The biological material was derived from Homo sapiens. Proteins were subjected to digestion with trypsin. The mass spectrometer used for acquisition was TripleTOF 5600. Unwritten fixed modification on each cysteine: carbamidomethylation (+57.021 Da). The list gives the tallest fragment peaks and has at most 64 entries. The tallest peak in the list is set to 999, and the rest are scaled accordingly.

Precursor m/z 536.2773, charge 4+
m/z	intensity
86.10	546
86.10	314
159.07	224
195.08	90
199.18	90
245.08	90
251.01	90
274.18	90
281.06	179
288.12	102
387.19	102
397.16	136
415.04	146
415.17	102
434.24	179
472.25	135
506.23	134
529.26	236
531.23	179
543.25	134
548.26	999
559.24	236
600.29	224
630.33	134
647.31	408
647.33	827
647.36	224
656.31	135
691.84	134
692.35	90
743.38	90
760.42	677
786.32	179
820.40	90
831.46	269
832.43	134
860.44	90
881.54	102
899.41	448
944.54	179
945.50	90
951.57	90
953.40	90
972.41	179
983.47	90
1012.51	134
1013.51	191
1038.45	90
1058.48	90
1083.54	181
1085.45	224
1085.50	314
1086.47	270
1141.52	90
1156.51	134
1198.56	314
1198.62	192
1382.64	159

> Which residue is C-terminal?
Arginine, written R.

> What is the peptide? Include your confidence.
* GELSGHFEDLLLAIVNCVR	99%

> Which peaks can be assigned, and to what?
548.26 [y4]; 647.33 [y5]; 760.42 [y6]; 86.10 [L/I immonium]; 1085.50 [b10]; 1198.56 [b11]; 831.46 [y7]; 531.23 [y4-17]; 944.54 [y8]; 972.41 [b9]; 543.25 [b10^2+]; 387.19 [b4]; 274.18 [y2]; 743.38 [y6-17]